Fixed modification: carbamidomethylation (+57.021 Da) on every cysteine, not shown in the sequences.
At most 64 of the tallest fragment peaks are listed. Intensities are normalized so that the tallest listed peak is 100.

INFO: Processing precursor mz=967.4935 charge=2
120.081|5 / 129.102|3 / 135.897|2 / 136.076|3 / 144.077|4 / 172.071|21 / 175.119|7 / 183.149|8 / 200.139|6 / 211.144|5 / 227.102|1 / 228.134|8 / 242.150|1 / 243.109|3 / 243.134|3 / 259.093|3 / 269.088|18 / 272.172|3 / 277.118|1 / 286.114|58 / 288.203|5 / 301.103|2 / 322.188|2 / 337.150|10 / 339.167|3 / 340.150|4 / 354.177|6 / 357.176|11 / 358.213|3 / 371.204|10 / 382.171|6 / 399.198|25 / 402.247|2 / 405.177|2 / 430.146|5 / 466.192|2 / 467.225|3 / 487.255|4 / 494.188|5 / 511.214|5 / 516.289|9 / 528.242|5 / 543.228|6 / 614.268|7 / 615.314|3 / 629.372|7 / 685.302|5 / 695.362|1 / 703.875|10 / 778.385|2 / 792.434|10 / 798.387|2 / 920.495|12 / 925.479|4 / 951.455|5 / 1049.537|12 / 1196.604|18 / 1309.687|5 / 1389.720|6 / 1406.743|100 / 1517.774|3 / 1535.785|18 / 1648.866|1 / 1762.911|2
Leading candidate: [Carbamyl]-QNLEPLFEQYINNLR - fairly confident
PTMs: carbamylation on the N-terminus | Chemical formula: C86H132N24O27 | Theoretical neutral mass: 1932.9694 Da | Matched intensity: 84% | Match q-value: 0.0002 | Precursor neutral mass: 1932.972 Da | Order not shown by the fragments: none
Annotated peaks: 175.12: y1 +R, 288.20: y2 +L, 402.25: y3 +N, 516.29: y4 +N, 629.37: y5 +I, 792.43: y6 +Y, 920.50: y7 +Q, 1049.54: y8 +E, 1196.60: y9 +F, 1309.69: y10 +L, 1406.74: y11 +P, 703.88: y11 2+, 1535.79: y12 +E, 1648.87: y13 +L, 1762.91: y14 +N, 172.07: b1 +[Carbamyl]-Q, 286.11: b2 +N, 399.20: b3 +L, 528.24: b4 +E, 1389.72: y11-NH3, 695.36: y11-NH3 2+, 1517.77: y12-H2O, 269.09: b2-NH3, 382.17: b3-NH3, 511.21: b4-NH3, 144.08: a1, 371.20: a3, 183.15: PL-CO internal, 200.14: NL-CO internal, 211.14: PL internal, 227.10: EP internal, 228.13: NL internal, 243.13: LE internal, 277.12: FE internal, 339.17: NLE-H2O internal, 357.18: NLE internal, 358.21: PLF internal, 405.18: FEQ internal, 487.26: EPLF internal, 615.31: PLFEQ internal, 120.08: imm. F, 136.08: imm. Y

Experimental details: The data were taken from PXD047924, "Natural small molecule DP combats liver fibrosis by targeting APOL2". organism=Homo sapiens. Recorded for this sample: strain: LX-2; material: hepatic stellate cells (live-cell labeling); comparison: 10 µM DP-PT probe versus no-probe control. Digested with trypsin. Acquisition details: instrument Q Exactive, fragmentation HCD.